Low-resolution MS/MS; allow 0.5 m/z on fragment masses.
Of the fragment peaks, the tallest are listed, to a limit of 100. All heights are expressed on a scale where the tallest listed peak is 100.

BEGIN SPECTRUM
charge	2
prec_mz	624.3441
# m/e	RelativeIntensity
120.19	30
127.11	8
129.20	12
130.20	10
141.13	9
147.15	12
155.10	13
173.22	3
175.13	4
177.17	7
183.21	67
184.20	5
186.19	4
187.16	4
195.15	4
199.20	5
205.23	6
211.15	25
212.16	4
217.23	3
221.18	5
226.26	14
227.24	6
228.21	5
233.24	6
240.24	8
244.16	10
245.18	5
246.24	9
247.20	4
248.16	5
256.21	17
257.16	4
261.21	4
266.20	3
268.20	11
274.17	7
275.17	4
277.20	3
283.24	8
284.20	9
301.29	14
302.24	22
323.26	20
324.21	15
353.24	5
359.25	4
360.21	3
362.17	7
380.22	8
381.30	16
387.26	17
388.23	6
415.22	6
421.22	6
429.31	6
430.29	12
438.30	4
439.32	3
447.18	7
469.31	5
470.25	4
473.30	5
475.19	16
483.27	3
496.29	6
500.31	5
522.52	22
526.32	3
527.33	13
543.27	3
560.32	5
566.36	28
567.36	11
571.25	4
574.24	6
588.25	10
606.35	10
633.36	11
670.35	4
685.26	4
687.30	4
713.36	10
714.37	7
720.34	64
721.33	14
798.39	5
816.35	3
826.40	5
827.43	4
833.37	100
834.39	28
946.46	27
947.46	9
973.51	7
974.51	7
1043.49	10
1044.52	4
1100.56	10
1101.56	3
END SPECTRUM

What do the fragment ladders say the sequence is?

Precursor record: m/z 624.3441 | charge 2+ | neutral mass 1246.674 Da.

The y ions, taken from the C-terminus, build up from water plus a proton (19.018):
y1 147.15: +128.13 = K/Q
y2 246.24: +99.09 = V
y3 359.25: +113.01 = L/I
y4 473.30: +114.05 = N
y5 633.36: +160.06 = C(+57.02)
y6 720.34: +86.98 = S
y7 833.37: +113.03 = L/I
y8 946.46: +113.09 = L/I
y9 1043.49: +97.03 = P
y10 1100.56: +57.07 = G
From the end of the y ladder to the whole peptide (MH+): 147.12 = F

b ladder (N-terminus first), start = proton (1.007):
b2 205.23: +204.22 = a gap that could be F + G, or G + M(+15.99)
b3 302.24: +97.01 = P
b4 415.22: +112.98 = L/I

The sequence assigned to this spectrum is FGPIISC[+57.0215]NIVK, and its computed mass is 1246.674 Da. These steps cannot tell L from I or K from Q.

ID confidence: 99%
Marked peaks: 833.37 (y7), 720.34 (y6), 834.39 (y7 isotope), 946.46 (y8), 302.24 (b3), 522.52 (y9^2), 387.26 (a4), 721.33 (y6 isotope), 129.20 (y1-H2O), 147.15 (y1), 633.36 (y5), 1043.49 (y9), 1100.56 (y10), 947.46 (y8 isotope), 246.24 (y2), 284.20 (b3-H2O), 274.17 (a3), 177.17 (a2), 205.23 (b2), 415.22 (b4), 473.30 (y4), 1044.52 (y9 isotope), 359.25 (y3), 816.35 (y7-NH3)